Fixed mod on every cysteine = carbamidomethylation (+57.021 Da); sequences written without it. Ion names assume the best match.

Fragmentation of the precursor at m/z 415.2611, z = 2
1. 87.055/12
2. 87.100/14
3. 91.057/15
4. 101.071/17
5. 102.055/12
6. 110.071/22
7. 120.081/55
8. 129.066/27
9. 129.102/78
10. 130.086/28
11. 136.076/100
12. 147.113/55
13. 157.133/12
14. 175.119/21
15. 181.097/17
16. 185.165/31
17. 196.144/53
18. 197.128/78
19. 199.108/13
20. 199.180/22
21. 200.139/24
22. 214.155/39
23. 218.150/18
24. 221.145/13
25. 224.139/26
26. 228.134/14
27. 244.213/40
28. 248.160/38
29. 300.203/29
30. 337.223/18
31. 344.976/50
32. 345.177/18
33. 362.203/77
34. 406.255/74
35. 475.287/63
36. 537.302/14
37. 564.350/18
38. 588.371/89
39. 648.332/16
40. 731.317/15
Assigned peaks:
147.113: y1
248.160: y2
362.203: y3
475.287: y4
588.371: y5
129.102: y1-H2O
130.086: y1-NH3
345.177: y3-NH3
224.139: b2-H2O
337.223: b3-H2O
564.350: b5-H2O
101.071: a1
214.155: a2
406.255: p-H2O^2
200.139: internal-IN-CO
228.134: internal-IN
87.055: imm N
Rank 1: QILINTK, confident
Mods: none
Precursor error: +0.9 ppm
Backbone bonds with an ion: 5 of 6
Organism: Entamoeba histolytica
Observed mass: 828.508 Da
Order not fixed by the main ion series: Q1-I2

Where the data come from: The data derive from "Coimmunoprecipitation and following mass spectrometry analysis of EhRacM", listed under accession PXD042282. The sample analysed here came from Entamoeba histolytica HM-1:IMSS. The sample: strain: HM-1:IMSS; material: trophozoites; genotype: empty vector (pEhEx-HA mock); treatment: DSP crosslinking; medium: BIS medium; extract: anti-HA co-immunoprecipitation eluate. Digested with trypsin. For these measurements the instrument was Orbitrap Fusion Lumos.